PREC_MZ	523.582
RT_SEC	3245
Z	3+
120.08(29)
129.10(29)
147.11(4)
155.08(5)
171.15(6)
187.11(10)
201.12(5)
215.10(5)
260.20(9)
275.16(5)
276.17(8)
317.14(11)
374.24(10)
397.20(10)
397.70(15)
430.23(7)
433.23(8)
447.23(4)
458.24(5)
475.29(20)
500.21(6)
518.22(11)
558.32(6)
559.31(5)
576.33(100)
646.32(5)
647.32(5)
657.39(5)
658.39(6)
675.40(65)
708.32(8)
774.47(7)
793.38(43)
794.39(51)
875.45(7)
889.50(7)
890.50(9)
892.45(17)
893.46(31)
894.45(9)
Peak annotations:
* 120.08 = immonium F
* 129.10 = y1-H2O
* 147.11 = y1
* 260.20 = y2
* 657.39 = y6-H2O
* 658.39 = y6-NH3
* 675.40 = y6
* 890.50 = y8
Possible identities:
1. EC(+57.02)GNAFSQSSQLIK - fairly confident, 90%
PTMs: carbamidomethylation on C2; Explained intensity: 25%; Bonds covered: 4 of 13; Taxon: Homo sapiens; Neutral mass: 1567.724 Da; Order not fixed by the main ion series: E1-F6, S7-Q8, S9-L12
Likely interfering peptide: FKGPFTDVVTTNLK (3+), giving b2 276.17, y3 374.24, y4 475.29, y5 576.33, y7 774.47, b7 793.38, y8 889.50, b8 892.45

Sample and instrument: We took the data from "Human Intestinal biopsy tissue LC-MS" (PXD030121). The sample comes from Homo sapiens. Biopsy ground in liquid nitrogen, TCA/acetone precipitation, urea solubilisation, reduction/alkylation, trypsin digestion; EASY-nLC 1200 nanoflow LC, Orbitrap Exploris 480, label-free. Sample details: material: colon biopsy tissue; clinical group: severe ulcerative colitis; treatment: none (no infliximab history). The peptides come from proteins digested with trypsin. The instrument was Orbitrap Exploris 480, and the fragmentation method was HCD.